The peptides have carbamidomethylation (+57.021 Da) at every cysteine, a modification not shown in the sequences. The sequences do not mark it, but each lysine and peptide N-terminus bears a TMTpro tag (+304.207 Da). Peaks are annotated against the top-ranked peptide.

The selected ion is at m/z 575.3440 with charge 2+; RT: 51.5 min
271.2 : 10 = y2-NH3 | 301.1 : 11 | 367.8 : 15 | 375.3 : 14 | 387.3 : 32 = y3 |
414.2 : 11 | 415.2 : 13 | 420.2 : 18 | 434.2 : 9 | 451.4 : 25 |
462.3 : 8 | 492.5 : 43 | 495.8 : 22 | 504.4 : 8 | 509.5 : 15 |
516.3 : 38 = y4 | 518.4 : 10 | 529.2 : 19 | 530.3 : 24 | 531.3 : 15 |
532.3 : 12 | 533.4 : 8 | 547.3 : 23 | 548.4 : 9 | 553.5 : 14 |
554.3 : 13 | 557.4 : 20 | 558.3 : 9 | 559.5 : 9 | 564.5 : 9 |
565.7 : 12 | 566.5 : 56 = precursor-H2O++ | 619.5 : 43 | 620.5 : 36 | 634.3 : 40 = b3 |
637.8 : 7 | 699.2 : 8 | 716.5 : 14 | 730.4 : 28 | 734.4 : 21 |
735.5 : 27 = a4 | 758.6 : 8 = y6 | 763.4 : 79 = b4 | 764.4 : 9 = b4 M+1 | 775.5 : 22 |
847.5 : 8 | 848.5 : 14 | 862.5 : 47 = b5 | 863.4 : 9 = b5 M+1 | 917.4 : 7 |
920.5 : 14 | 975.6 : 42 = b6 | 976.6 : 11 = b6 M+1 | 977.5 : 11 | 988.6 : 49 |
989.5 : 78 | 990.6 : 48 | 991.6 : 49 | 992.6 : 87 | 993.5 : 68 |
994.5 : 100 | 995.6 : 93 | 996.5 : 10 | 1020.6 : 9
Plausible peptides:
1. SIEEVLR - doubtful
2. ELSEVLR - doubtful
3. ELSEVIR - doubtful
Observed mass: 1148.673 Da

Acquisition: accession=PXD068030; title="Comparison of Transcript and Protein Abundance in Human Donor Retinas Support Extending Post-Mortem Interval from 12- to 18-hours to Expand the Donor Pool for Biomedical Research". The sample under study is from Homo sapiens. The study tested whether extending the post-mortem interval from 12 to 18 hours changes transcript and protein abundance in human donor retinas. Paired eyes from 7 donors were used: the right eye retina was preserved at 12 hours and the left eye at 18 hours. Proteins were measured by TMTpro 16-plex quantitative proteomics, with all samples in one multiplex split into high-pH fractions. Experimental condition: material: retina (macular punch inferior to fovea); mixed in multiplex: post-mortem interval 12 h and 18 h, 7 donors; fraction: high pH fraction 21% acetonitrile. The peptides come from proteins digested with trypsin. Which instrument and fragmentation? Orbitrap Eclipse and CID. The fragment scans are low resolution (about ±0.5 m/z).